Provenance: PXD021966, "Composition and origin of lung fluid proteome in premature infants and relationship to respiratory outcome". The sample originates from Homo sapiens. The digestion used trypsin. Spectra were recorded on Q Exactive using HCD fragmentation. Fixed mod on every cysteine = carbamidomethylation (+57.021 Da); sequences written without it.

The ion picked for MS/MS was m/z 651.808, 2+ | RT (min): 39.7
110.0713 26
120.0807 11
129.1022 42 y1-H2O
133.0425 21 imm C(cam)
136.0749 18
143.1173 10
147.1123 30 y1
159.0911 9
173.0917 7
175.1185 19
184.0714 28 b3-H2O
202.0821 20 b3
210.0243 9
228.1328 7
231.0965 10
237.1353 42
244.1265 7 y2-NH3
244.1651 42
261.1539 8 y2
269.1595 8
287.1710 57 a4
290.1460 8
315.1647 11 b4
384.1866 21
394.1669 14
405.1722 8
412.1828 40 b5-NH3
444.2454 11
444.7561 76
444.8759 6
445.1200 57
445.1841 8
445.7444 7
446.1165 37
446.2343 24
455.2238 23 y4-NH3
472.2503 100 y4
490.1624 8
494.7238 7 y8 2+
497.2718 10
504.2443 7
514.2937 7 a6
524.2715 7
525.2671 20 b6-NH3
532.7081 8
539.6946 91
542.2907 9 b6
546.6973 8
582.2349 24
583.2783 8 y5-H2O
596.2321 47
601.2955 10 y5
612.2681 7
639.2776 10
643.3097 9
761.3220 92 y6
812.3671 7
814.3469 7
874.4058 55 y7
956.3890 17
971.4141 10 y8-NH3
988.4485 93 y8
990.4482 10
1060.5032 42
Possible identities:
  GSGLNLCEPNNK	secure
Formula: C52H87N17O20S
Intensity explained: 46%
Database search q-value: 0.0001
Source protein: Serotransferrin (TF, P02787)
Residues: 519-530
Precursor neutral mass: 1301.601 Da
Cleavage: one end was not made by the enzyme